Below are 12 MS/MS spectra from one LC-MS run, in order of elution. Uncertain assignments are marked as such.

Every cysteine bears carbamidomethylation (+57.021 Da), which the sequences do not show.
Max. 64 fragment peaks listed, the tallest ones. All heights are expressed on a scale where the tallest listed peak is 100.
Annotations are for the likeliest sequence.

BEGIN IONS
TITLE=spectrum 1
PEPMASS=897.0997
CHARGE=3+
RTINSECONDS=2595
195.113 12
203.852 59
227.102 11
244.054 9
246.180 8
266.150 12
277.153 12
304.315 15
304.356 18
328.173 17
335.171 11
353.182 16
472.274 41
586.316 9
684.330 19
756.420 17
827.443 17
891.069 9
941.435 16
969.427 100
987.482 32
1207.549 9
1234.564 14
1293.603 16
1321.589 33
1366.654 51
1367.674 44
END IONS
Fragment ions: 195.11 -> PP internal, 227.10 -> PE internal, 246.18 -> y2, 266.15 -> PPA internal, 328.17 -> b3, 353.18 -> PPAS internal, 472.27 -> y4, 586.32 -> y5, 756.42 -> y7, 941.44 -> a9, 969.43 -> b9, 987.48 -> y9, 1234.56 -> b12, 1293.60 -> a13, 1321.59 -> b13
Leading candidate: NGRPNVGCNPPASPGGPACAGLNPEVK with an M+2 precursor
Certainty: 90%
Other candidates: none in contention
Measured neutral mass: 2688.277 Da (M+2 peak)

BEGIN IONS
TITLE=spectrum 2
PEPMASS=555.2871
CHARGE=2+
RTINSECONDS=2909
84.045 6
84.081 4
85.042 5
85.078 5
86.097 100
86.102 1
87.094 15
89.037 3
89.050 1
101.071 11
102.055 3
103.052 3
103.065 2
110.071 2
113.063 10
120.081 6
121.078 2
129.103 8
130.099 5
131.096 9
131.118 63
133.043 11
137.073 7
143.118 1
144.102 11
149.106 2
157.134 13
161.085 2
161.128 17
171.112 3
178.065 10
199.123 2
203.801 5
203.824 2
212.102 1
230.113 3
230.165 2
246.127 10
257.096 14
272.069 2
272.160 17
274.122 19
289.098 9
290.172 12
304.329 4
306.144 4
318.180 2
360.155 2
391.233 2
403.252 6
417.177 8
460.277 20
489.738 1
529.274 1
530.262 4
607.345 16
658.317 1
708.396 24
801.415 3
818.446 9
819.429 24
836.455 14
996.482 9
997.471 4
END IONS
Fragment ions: 84.05 -> imm(E-H2O), 86.10 -> imm(L/I), 101.07 -> imm(Q), 102.06 -> imm(E), 120.08 -> imm(F), 133.04 -> imm(C(cam)), 143.12 -> y1-H2O, 144.10 -> y1-NH3, 161.13 -> y1, 171.11 -> GL internal, 212.10 -> QT-H2O internal, 230.11 -> QT internal, 246.13 -> a2, 272.16 -> y2-H2O, 274.12 -> b2, 289.10 -> CQ internal, 290.17 -> y2, 306.14 -> TFG internal, 318.18 -> FGL internal, 403.25 -> y3, 460.28 -> y4, 489.74 -> y8-H2O++, 607.35 -> y5, 708.40 -> y6, 818.45 -> y7-H2O, 819.43 -> y7-NH3, 836.46 -> y7, 996.48 -> y8
Leading candidate: LCQTFGLEK[Methyl]
Certainty: 80%
Other candidates: LCQTFGLE[Methyl]K - 10%
The doubt is over which residue is modified.
Measured neutral mass: 1108.560 Da

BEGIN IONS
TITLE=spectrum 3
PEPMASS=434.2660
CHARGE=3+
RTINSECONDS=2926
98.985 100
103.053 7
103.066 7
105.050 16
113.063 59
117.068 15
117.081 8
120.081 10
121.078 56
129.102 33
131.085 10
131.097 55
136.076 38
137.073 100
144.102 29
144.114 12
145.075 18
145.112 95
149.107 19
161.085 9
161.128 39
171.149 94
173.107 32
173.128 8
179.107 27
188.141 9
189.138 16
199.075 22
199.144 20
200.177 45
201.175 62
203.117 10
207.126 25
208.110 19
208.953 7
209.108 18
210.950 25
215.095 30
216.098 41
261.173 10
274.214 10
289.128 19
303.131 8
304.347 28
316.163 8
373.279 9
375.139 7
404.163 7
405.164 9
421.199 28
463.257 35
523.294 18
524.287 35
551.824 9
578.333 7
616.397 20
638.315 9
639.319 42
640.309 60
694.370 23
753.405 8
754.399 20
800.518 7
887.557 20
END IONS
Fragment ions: nothing assigned
Leading candidate: unidentified
Measured neutral mass: 1299.776 Da

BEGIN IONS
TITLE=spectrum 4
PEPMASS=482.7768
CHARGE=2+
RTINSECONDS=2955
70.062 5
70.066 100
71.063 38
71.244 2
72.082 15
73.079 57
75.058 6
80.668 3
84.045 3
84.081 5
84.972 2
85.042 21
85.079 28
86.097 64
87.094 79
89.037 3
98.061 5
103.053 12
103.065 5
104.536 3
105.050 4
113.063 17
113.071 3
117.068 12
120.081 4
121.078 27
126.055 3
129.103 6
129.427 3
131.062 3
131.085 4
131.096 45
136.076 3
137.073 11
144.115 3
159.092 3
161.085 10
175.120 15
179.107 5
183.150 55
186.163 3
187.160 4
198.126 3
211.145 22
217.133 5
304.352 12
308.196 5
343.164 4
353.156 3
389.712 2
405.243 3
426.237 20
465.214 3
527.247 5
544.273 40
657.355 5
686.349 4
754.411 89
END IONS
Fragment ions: 70.07 -> imm(P), 84.05 -> imm(E-H2O), 86.10 -> imm(L/I), 175.12 -> y1, 183.15 -> a2, 211.15 -> b2, 308.20 -> b3, 426.24 -> y7++, 527.25 -> y4-NH3, 544.27 -> y4, 657.36 -> y5, 754.41 -> y6
Leading candidate: LPPIPE[Methyl]ER
Certainty: 45%
Other candidates: LPPIPEE[Methyl]R - 45%
The doubt is over which residue is modified.
Measured neutral mass: 963.539 Da

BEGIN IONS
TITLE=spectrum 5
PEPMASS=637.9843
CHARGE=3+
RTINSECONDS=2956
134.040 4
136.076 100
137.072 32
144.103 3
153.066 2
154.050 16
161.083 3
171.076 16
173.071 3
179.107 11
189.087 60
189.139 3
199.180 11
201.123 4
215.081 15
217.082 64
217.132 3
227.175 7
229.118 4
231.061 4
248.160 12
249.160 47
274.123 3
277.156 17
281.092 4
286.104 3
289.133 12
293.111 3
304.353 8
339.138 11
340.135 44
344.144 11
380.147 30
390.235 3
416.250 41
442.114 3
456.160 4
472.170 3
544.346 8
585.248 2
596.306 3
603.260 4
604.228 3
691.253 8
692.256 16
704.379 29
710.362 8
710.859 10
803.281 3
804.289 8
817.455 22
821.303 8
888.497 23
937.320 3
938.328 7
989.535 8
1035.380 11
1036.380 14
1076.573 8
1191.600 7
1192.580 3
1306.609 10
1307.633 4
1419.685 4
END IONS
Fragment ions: nothing assigned
Leading candidate: no peptide assigned
Measured neutral mass: 1910.931 Da

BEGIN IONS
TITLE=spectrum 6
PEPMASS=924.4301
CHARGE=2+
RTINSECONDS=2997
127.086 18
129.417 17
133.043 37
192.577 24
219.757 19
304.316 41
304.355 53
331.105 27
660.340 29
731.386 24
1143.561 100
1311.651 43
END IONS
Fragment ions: 133.04 -> imm(C(cam)), 331.11 -> b3-H2O, 660.34 -> y5, 731.39 -> y6, 1143.56 -> y10, 1311.65 -> y12
Leading candidate: TSCTSPAPSVEAPE[Methyl]CIK
Certainty: 35%
Other candidates: none in contention
Measured neutral mass: 1846.846 Da

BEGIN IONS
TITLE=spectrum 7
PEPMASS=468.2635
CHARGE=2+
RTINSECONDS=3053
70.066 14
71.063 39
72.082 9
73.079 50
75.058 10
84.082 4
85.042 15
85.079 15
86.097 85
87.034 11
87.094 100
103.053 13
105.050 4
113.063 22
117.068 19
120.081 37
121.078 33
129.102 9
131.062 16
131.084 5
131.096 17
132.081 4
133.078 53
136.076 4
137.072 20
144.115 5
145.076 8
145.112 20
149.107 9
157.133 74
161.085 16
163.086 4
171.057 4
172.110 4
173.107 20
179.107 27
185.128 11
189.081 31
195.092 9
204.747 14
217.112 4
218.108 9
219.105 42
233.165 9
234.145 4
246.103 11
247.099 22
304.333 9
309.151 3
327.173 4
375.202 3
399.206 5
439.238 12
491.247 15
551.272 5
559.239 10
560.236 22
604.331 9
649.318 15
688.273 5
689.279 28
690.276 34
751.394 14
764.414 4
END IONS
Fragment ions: 84.08 -> imm(K-NH3), 86.10 -> imm(L/I), 120.08 -> imm(F), 129.10 -> y1-H2O, 157.13 -> a2, 185.13 -> b2, 234.15 -> y2, 375.20 -> FLN internal, 491.25 -> y4, 604.33 -> y5, 751.39 -> y6
Leading candidate: AIFLNE[Methyl]SK
Certainty: 50%
Other candidates: none in contention
Measured neutral mass: 934.512 Da

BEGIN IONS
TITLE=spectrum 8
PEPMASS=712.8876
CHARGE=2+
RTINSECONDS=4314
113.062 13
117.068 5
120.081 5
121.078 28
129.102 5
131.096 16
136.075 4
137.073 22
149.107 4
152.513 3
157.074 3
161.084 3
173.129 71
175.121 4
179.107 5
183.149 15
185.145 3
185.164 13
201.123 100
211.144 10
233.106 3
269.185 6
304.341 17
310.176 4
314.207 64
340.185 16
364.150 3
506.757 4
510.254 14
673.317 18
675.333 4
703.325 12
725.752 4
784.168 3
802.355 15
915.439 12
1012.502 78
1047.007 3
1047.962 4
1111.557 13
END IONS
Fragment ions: 129.10 -> y1-H2O, 136.08 -> imm(Y), 173.13 -> a2, 183.15 -> PL-CO internal, 201.12 -> b2, 211.14 -> PL internal, 310.18 -> y2, 314.21 -> b3, 340.19 -> PLE internal, 364.15 -> YGE[Methyl] internal, 506.76 -> y8++, 510.25 -> y4, 673.32 -> y5, 703.33 -> PLEYGE[Methyl] internal, 802.36 -> y6, 915.44 -> y7, 1012.50 -> y8, 1111.56 -> y9
Leading candidate: SIIVPLEYGE[Methyl]YK
Certainty: 90%
Other candidates: none in contention
Measured neutral mass: 1423.761 Da

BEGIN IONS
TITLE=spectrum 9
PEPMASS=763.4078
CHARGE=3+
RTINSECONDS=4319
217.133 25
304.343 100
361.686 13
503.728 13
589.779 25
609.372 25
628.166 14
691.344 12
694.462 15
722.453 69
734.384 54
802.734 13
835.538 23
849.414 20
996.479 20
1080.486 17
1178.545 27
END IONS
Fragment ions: 609.37 -> b5, 694.46 -> a6, 722.45 -> b6, 734.38 -> y7, 835.54 -> b7, 849.41 -> y8, 996.48 -> y9
Leading candidate: E[Methyl]RPIVLIGQGNTFDSGGLCLK
Certainty: 20%
Other candidates: ER[Methyl]PIVLIGQGNTFDSGGLCLK - 15%
The doubt is over which residue is modified.
Measured neutral mass: 2287.202 Da

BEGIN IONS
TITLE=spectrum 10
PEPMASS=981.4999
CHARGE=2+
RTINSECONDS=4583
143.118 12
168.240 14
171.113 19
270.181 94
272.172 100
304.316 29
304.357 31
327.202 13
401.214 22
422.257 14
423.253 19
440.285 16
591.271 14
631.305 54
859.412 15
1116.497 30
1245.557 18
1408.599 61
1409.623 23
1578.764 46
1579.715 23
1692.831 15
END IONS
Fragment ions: 143.12 -> a2, 171.11 -> b2, 270.18 -> b3, 272.17 -> y2, 401.21 -> y3, 440.29 -> b5, 631.31 -> y5, 859.41 -> y7, 1245.56 -> y10
Leading candidate: GLVLGLYEQEIDTEEPR with an M+1 precursor
Certainty: 99%
Other candidates: none in contention
Measured neutral mass: 1960.985 Da (M+1 peak)

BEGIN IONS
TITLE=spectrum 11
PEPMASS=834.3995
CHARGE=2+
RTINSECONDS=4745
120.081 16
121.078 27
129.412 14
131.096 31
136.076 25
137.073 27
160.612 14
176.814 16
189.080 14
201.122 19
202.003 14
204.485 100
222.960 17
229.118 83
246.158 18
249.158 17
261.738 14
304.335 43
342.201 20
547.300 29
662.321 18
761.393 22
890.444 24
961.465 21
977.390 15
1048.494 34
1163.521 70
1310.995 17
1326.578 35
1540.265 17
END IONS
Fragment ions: 136.08 -> imm(Y), 201.12 -> a2, 229.12 -> b2, 342.20 -> b3, 547.30 -> y4, 662.32 -> y5, 761.39 -> y6, 890.44 -> y7, 961.47 -> y8, 1048.49 -> y9, 1163.52 -> y10, 1326.58 -> y11
Leading candidate: LDLYDSAEVDAWTR[Methyl]
Certainty: 65%
Other candidates: LDLYDSAEVD[Methyl]AWTR - 20%
The doubt is over which residue is modified.
Measured neutral mass: 1666.784 Da

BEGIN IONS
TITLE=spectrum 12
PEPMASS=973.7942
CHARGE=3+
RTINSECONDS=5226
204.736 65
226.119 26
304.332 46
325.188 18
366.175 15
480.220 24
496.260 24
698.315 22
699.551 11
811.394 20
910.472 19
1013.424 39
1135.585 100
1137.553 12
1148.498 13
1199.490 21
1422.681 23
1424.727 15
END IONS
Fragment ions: nothing assigned
Leading candidate: unknown
Measured neutral mass: 2918.361 Da

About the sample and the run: This sample is of Anopheles gambiae str. PEST origin. The study asks which steroid hormones control female post-mating biology in Anopheles gambiae and identifies a male-specific ecdysteroid (3D20E) and its activating phosphatase. For proteomics, 15N-labelled virgin females were mated to unlabelled males, and female atria were collected at 3, 12 and 24 hours post-mating, alongside virgin atria and virgin male accessory glands, to identify male ejaculate proteins. Soluble (supernatant) and insoluble (pellet) fractions were analysed separately. Atria dissected in ammonium bicarbonate, split into supernatant and pellet; RapiGest, DTT/iodoacetamide, trypsin digestion, MCX SPE; 180-min nanoLC-MS/MS DDA on C12 column, Q Exactive HF; two analytical replicates; NSAF quantification. The sample: material: female atrium (lower reproductive tract); treatment: mated to unlabelled male; time: 24 hours post-mating; extract: pellet (insoluble fraction). Digestion of the proteins employed trypsin. Peptides were fragmented with HCD and the spectra were recorded on Q Exactive HF.